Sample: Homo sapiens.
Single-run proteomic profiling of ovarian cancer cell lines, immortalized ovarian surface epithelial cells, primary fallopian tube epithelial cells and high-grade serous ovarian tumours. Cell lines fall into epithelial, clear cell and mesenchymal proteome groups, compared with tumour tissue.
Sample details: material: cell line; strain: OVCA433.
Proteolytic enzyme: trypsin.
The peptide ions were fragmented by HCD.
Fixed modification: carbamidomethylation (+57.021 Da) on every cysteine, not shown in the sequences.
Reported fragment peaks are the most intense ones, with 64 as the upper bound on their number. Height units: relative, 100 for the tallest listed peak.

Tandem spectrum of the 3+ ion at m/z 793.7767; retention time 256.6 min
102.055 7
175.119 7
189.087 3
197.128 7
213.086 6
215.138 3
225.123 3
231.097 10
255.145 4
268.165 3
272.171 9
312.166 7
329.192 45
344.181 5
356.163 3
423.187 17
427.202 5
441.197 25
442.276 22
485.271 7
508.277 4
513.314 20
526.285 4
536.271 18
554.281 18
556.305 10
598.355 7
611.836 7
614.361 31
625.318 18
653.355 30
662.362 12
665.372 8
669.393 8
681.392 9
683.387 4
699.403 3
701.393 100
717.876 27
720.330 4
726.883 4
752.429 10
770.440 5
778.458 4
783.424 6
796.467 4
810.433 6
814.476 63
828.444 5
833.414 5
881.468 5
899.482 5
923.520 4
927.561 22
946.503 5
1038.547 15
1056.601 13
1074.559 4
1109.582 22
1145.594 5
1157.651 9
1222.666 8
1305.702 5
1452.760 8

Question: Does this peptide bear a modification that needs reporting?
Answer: Affirmative: cyclisation to pyroglutamate on the N-terminus.

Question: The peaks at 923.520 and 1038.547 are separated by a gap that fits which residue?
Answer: A difference of 115.027 is observed; it matches aspartate (D), residue mass 115.027.

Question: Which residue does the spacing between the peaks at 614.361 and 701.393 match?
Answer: The gap equals 87.032 and corresponds to serine (S), which has a residue mass of 87.032.

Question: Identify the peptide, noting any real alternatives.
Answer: (-17.03)-QIDTLAGKLDALTELLSTALGPR
How sure: near certain

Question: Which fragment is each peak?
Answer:
701.393 y7
814.476 y8
329.192 y3
614.361 y6
653.355 b13-H2O^2+
717.876 b14-H2O^2+
441.197 b4
927.561 y9
1109.582 b11
442.276 y4
513.314 y5
554.281 b5
625.318 b6
536.271 b5-H2O
423.187 b4-H2O
1038.547 b10
1056.601 y10
662.362 b13^2+
231.097 int. TE
272.171 y2
1157.651 y11
1452.760 b14
1222.666 b12
175.119 y1
312.166 y3-NH3
197.128 a2
102.055 Imm-E
611.836 b12^2+
783.424 b15^2+
810.433 b8
213.086 int. TE-H2O
1305.702 b13-H2O
344.181 int. LTE
923.520 b9
683.387 y7-H2O
726.883 b14^2+
526.285 a5
255.145 y2-NH3
796.467 y8-H2O
215.138 int. TL
268.165 int. LGP
225.123 b2
189.087 int. ST

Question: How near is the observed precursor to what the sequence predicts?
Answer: Calc. m/z 793.7758, error +1.1 ppm.

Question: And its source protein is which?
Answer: Intermediate conductance calcium-activated potassium channel protein 4 (KCNN4, O15554), residues 395 to 417.

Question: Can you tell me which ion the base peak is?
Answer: At m/z 701.393: y7, corresponding to the last 7 residues (STALGPR), charge 1+.